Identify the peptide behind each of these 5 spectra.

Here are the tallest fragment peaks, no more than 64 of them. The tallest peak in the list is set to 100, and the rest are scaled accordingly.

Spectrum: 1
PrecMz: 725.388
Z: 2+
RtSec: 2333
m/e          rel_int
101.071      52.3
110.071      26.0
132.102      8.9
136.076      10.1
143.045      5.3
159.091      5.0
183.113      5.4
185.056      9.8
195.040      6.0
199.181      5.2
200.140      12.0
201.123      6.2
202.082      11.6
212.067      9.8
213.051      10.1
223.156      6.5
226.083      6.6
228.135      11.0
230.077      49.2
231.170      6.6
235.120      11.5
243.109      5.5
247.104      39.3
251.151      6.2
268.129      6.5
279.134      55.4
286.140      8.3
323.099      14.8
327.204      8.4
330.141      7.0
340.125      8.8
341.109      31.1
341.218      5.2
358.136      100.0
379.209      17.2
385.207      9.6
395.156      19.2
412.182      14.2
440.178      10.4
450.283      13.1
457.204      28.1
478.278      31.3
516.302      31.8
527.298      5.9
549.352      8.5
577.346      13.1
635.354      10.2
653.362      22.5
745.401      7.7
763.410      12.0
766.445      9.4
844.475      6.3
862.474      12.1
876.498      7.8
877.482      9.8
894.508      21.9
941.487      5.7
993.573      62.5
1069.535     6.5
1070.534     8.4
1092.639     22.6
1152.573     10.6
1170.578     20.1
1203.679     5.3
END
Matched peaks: y1 +L 132.102; y2 +V 231.170; y5 +PST 516.302; y6 +H 653.362; y7 +L 766.445; y8 +Q 894.508; y9 +V 993.573; y10 +V 1092.639; b2 +DN 230.077; b3 +Q 358.136; b4 +V 457.204; y6-H2O 635.354; y8-H2O 876.498; y8-NH3 877.482; y11-NH3 1203.679; b2-H2O 212.067; b2-NH3 213.051; b3-H2O 340.125; b3-NH3 341.109; b4-NH3 440.178; a2 202.082; a3 330.141; int TV-H2O 183.113; int QV-CO 200.140; int TV 201.123; int LH-CO 223.156; int QV 228.135; int HP 235.120; int NQ 243.109; int LH 251.151; int PST-H2O 268.129; int PST 286.140; int QVV 327.204; int VQL 341.218; int QLH 379.209; int PSTV 385.207; int VQLH 478.278; imm Q 101.071; imm H 110.071
Sequence: DNQVVQLHPSTVL (0.99)
Formula: C63H104N18O21
Source protein: ATP-dependent RNA helicase DHX15 (DHX15, O43143)
Residues: 715-727
Species: Homo sapiens
Termini: one end was not made by the enzyme

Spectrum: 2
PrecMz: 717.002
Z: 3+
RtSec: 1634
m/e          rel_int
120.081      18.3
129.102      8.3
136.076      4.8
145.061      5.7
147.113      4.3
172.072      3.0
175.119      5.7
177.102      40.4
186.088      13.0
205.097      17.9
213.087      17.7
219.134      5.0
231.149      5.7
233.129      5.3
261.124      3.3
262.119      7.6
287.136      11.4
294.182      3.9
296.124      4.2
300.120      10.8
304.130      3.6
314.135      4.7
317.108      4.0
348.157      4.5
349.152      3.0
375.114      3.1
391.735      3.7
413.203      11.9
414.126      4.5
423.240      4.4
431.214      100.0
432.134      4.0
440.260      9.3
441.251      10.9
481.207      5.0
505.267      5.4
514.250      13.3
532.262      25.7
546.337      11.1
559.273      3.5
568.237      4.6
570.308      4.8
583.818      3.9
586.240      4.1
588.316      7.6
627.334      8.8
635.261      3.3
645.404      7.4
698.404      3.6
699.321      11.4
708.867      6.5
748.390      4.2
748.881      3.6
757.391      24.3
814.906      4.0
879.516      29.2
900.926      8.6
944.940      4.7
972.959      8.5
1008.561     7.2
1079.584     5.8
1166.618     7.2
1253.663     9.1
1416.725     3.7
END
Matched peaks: y1 +R 175.119; y5 546.337; y6 +V 645.404; y7^2 +H 391.735; y8 +P 879.516; y8^2 440.260; y9 +E 1008.561; y11 +SA 1166.618; y11^2 583.818; y12 +S 1253.663; y12^2 627.334; y13 +Y 1416.725; y13^2 708.867; y14^2 +P 757.391; y15^2 +D 814.906; y17^2 +GD 900.926; y19^2 +GS 972.959; b2 +GF 205.097; b3 +G 262.119; b4 +S 349.152; y14-H2O^2 748.390; y14-NH3^2 748.881; a2 177.102; int GS 145.061; int DP 213.087; int PY-CO 233.129; int PY 261.124; int GSGD 317.108; int PYS 348.157; int SGDD 375.114; imm F 120.081; imm Y 136.076
Sequence: GFGSGDDPYSSAEPHVSGVKR (0.99)
Formula: C92H137N27O33
Source protein: Transcription intermediary factor 1-beta (TRIM28, Q13263)
Residues: 450-470
Species: Homo sapiens
Termini: one end was not made by the enzyme

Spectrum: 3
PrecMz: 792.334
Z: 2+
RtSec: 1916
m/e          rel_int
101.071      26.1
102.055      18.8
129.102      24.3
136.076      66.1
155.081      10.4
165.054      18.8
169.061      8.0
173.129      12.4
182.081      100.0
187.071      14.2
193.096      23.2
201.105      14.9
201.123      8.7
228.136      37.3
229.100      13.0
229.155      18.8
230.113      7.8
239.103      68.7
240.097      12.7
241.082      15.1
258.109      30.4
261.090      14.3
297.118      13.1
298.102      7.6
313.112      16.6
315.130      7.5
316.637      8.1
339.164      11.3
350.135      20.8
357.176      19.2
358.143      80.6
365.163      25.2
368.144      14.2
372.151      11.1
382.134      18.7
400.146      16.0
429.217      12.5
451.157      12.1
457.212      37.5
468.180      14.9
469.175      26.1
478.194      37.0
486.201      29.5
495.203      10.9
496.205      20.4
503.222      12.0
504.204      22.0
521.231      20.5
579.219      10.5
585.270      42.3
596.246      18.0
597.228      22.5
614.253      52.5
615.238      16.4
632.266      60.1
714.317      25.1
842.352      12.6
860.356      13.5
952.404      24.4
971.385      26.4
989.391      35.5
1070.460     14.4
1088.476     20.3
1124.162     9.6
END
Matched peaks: y1 +Y 182.081; y2 +G 239.103; y3 +E 368.144; y4 +Q 496.205; y8 952.404; b6 504.204; b7 +Q 632.266; b9 +PM 860.356; b10 +E 989.391; b11 +V 1088.476; y3-H2O 350.135; y4-H2O 478.194; b2-NH3 169.061; b4-NH3 313.112; b5-NH3 400.146; b6-H2O 486.201; b7-H2O 614.253; b7-NH3 615.238; b9-H2O 842.352; b10-H2O 971.385; b11-H2O 1070.460; a1 101.071; int EG 187.071; int PM-CO 201.105; int VQ 228.136; int PM 229.100; int QE-CO 230.113; int QE-H2O 240.097; int QE 258.109; int ME 261.090; int QEG-H2O 297.118; int QEG 315.130; int EVQ-H2O 339.164; int EVQ 357.176; int PME 358.143; int PMEV 457.212; int PMEVQ 585.270; int PMEVQE 714.317; imm E 102.055; imm Y 136.076
Sequence: QGSGSSQPMEVQEGY (0.99)
Formula: C64H98N18O27S
Source protein: Transcription intermediary factor 1-beta (TRIM28, Q13263)
Residues: 435-449
Species: Homo sapiens
Termini: one end was not made by the enzyme

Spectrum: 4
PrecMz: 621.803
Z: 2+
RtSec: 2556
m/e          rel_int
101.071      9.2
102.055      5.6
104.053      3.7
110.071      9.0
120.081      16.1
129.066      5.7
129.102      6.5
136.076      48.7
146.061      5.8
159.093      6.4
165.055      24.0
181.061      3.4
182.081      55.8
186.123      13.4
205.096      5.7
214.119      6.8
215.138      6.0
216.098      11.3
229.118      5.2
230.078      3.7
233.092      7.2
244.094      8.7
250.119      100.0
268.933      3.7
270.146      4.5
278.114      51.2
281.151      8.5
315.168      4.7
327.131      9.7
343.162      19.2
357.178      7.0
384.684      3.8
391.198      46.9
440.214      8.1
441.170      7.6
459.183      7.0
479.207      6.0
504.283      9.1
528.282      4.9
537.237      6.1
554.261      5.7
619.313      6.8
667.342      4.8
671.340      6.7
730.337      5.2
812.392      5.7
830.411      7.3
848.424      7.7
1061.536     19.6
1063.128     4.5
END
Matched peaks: y1 +Y 182.081; y2 +V 281.151; b2 +NY 278.114; b3 +I 391.198; b4 +L 504.283; b5 +D 619.313; b7 +QT 848.424; b9 +NV 1061.536; b6-NH3 730.337; b7-H2O 830.411; a2 250.119; int NV-CO 186.123; int NV 214.119; int TN 216.098; int LD 229.118; int DQ 244.094; int TNV 315.168; int LDQ 357.178; int DQTN 459.183; imm Q 101.071; imm Y 136.076
Sequence: NYILDQTNVY (0.99)
Formula: C56H83N13O19
Source protein: Heterogeneous nuclear ribonucleoprotein U-like protein 1 (HNRNPUL1, Q9BUJ2)
Residues: 501-510
Species: Homo sapiens
Termini: one end was not made by the enzyme

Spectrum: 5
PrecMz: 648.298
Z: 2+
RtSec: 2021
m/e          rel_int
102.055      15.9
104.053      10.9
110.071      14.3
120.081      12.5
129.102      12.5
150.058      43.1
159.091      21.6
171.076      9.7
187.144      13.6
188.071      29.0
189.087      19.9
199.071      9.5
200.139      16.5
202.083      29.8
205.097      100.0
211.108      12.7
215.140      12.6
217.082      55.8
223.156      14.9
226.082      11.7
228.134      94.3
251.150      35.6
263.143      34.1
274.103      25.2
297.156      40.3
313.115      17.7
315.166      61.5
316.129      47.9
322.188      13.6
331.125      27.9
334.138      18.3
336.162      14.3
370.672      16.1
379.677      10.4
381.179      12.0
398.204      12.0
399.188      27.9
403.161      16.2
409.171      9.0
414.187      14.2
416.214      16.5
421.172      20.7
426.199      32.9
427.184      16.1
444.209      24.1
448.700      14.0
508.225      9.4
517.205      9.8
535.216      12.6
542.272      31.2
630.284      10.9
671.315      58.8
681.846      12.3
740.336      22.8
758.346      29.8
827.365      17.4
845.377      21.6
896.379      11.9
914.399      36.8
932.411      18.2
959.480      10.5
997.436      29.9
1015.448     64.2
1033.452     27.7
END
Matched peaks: y1 +M 150.058; y2 +L 263.143; b2 +HL 251.150; b3 +A 322.188; b5 +GY 542.272; b6 +E 671.315; b6^2 336.162; b7 +S 758.346; b7^2 379.677; b8 +S 845.377; b9 +S 932.411; b10 +T 1033.452; b7-H2O 740.336; b7-H2O^2 370.672; b8-H2O 827.365; b8-H2O^2 414.187; b9-H2O 914.399; b10-H2O 1015.448; b10-H2O^2 508.225; a2 223.156; int AGYE 421.172; imm E 102.055; imm M 104.053; imm H 110.071
Sequence: HLAGYESSSTLM (0.99)
Formula: C55H86N14O20S
Source protein: Segment polarity protein dishevelled homolog DVL-2 (DVL2, O14641)
Residues: 188-199
Species: Homo sapiens
Termini: one end was not made by the enzyme

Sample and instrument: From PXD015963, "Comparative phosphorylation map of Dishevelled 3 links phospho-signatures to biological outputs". The specimen is from Homo sapiens. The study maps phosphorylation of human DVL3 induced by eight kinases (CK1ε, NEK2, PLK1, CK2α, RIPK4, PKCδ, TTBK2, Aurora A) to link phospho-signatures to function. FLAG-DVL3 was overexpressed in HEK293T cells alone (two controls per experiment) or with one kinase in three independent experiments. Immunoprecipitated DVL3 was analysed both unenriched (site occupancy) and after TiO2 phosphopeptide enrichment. The proteins underwent trypsin digestion. The instrument in this experiment was LTQ Orbitrap Elite; ions were fragmented by HCD.